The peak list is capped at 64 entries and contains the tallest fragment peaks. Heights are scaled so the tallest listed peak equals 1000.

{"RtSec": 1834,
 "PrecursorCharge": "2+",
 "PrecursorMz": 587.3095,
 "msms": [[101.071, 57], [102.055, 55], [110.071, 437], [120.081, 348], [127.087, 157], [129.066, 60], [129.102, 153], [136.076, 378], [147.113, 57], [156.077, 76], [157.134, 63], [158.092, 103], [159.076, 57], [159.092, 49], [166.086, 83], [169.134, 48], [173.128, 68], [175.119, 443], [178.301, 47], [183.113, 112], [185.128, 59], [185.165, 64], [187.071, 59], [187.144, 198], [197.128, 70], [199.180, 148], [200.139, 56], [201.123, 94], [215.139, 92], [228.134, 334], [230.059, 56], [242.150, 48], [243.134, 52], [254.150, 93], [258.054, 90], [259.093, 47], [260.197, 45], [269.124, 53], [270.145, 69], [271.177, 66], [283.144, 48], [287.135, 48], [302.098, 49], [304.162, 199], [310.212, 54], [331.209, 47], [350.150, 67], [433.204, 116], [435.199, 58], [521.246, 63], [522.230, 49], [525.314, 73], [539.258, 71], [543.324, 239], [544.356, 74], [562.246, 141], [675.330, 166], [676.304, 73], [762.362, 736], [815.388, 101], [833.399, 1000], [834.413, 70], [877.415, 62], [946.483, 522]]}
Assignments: [(175.119, "y1 +R"), (304.162, "y2 +E"), (433.204, "y3 +E"), (562.246, "y4 +E"), (675.330, "y5 +L"), (762.362, "y6 +S"), (833.399, "y7 +A"), (946.483, "y8 +L"), (129.066, "b2 +AG"), (228.134, "b3 +V"), (158.092, "y1-NH3"), (287.135, "y2-NH3"), (815.388, "y7-H2O"), (101.071, "a2"), (200.139, "a3"), (157.134, "LA-CO internal"), (159.076, "AS internal"), (173.128, "SL-CO internal"), (183.113, "SL-H2O internal"), (185.128, "LA internal"), (201.123, "SL internal"), (215.139, "LE-CO internal"), (243.134, "LE internal"), (259.093, "EE internal"), (102.055, "imm E")]
ID: AGVLASLEEER
Confidence in the match: 99%
Molecular formula: C49H84N14O19
Matched intensity: 55%
Cleavages seen: 9 of 10
Protein match: Myosin motor domain-containing protein (O3P69_018921, A0AAW0SHC1)
Protein positions: 432-442
Protein's organism: Scylla paramamosain

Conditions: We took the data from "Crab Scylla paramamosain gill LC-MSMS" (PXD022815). The origin of the sample is Scylla paramamosain. Proteolysis was carried out with trypsin. The fragmentation method was HCD, and the measurements were made on Orbitrap Fusion Lumos.